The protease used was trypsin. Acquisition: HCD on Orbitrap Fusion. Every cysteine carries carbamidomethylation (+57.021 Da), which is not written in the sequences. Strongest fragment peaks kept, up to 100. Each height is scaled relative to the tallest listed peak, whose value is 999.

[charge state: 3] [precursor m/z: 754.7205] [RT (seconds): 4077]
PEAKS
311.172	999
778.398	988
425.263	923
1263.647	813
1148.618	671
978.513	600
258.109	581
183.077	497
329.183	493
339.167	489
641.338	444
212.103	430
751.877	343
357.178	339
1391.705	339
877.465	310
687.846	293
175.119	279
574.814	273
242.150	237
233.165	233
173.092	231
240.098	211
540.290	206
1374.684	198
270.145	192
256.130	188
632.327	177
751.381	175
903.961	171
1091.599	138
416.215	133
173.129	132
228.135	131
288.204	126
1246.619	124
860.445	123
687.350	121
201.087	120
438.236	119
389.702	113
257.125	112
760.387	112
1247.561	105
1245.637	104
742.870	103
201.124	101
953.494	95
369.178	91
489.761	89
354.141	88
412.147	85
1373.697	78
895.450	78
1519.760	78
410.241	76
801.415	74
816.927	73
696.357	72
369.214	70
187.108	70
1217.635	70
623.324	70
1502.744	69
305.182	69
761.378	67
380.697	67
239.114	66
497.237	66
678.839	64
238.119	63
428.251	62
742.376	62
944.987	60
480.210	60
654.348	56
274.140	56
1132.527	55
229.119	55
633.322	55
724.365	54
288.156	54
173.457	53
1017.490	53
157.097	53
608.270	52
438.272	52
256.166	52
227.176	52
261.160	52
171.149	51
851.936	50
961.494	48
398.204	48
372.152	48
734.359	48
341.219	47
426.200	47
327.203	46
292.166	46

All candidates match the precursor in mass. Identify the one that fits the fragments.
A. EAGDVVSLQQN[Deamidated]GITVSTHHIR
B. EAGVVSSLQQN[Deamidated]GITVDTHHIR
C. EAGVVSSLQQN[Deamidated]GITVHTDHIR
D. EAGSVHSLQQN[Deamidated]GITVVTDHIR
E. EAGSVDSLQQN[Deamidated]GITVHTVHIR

Final answer: C, EAGVVSSLQQN[Deamidated]GITVHTDHIR. Tally of matched b and y ions: 5 for A, 24 for B, 26 for C, 7 for D and 5 for E.

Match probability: 99%
Peak labels:
mz,ion
778.398,y6
425.263,y3
1263.647,y11
1148.618,y10
978.513,y8
258.109,b3
183.077,b2-H2O
329.183,a4
339.167,b4-H2O
641.338,y5
751.877,y13-NH3^2
357.178,b4
1391.705,y12
877.465,y7
687.846,y12-NH3^2
175.119,y1
574.814,y10^2
242.150,int(LQ)
173.092,a2
240.098,b3-H2O
540.290,y4
1374.684,y12-NH3
270.145,int(SSL-H2O)
256.130,int(VSS-H2O)
632.327,y11^2
751.381,y13-H2O^2
903.961,y16^2
1091.599,y9
416.215,int(SSLQ)
173.129,int(SL-CO)
228.135,int(AGV)
288.204,y2
1246.619,y11-NH3
860.445,y15^2
687.350,y12-H2O^2
201.087,b2
438.236,b5-H2O
389.702,y6^2
257.125,int(QQ)
760.387,y13^2
1245.637,y11-H2O
201.124,int(SL)
953.494,y17^2
489.761,y8^2
354.141,int(HTD)
1373.697,y12-H2O
895.450,y16-NH3^2
1519.760,y13
816.927,y14^2
696.357,y12^2
187.108,int(VS)
623.324,y5-H2O
1502.744,y13-NH3
761.378,y6-NH3
380.697,y6-H2O^2
239.114,int(HT)
944.987,y17-NH3^2
274.140,int(VSS)
288.156,int(SSL)
157.097,int(GV)
256.166,int(GVV)
851.936,y15-NH3^2
961.494,y8-NH3
372.152,int(QQN[Deamidated])
327.203,int(AGVV)